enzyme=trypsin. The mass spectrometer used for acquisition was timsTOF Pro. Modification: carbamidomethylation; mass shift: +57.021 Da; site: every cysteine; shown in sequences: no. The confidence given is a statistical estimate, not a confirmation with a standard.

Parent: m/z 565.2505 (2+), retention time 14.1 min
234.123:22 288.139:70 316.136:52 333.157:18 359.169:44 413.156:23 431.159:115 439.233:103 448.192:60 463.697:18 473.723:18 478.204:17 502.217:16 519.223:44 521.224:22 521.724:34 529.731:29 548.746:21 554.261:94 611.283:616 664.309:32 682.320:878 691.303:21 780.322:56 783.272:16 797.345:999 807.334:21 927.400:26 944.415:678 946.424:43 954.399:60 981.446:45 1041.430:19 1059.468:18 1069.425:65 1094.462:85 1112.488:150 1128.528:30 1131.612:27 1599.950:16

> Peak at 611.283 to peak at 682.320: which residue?
They sit 71.037 apart, and that matches alanine (A) (residue mass 71.037).

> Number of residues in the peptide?
10 residues long.

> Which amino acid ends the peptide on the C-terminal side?
That is arginine (R).

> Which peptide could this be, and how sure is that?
{"ANFDAGDYTR": "confident"}

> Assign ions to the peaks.
333.16 (b3+), 431.16 (b4-NH3+), 439.23 (y3+), 519.22 (b5+), 521.22 (y9-NH3++), 529.73 (y9++), 554.26 (y4+), 611.28 (y5+), 664.31 (y6-H2O+), 682.32 (y6+), 780.32 (y7-NH3+), 797.35 (y7+), 944.42 (y8+), 1041.43 (y9-NH3+)

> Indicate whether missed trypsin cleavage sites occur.
No.

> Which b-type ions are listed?
b3 and b5.